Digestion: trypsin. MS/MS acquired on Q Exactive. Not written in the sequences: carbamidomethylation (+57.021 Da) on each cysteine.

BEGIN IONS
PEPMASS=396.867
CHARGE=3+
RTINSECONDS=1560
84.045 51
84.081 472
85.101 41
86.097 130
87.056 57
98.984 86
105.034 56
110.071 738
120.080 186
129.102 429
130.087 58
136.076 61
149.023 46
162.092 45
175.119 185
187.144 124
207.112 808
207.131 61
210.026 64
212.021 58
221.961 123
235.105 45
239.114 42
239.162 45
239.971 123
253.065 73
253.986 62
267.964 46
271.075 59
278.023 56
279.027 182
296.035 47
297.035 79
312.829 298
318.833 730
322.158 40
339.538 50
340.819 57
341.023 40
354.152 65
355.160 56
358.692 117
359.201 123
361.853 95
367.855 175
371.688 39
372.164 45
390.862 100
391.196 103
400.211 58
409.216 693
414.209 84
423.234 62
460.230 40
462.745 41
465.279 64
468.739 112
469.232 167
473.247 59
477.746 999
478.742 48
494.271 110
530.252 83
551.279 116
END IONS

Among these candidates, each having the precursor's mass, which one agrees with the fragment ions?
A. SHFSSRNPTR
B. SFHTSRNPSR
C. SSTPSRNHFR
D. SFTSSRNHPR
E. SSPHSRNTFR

Candidate B, SFHTSRNPSR. b and y ions matched to peaks: 4 for A, 9 for B, 2 for C, 4 for D and 3 for E.

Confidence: 99%
Fragment matches: 87.06 = imm. N; 110.07 = imm. H; 120.08 = imm. F; 175.12 = y1; 207.11 = a2; 235.11 = b2; 239.11 = int. HT; 318.83 = y8^3+; 354.15 = b3-H2O; 358.69 = y6^2+; 359.20 = y3; 367.86 = y9^3+; 372.16 = b3; 390.86 = precursor-H2O^3+; 391.20 = precursor-NH3^3+; 400.21 = y7-H2O^2+; 409.22 = y7^2+; 468.74 = y8-H2O^2+; 469.23 = y8-NH3^2+; 473.25 = y4; 477.75 = y8^2+; 551.28 = y9^2+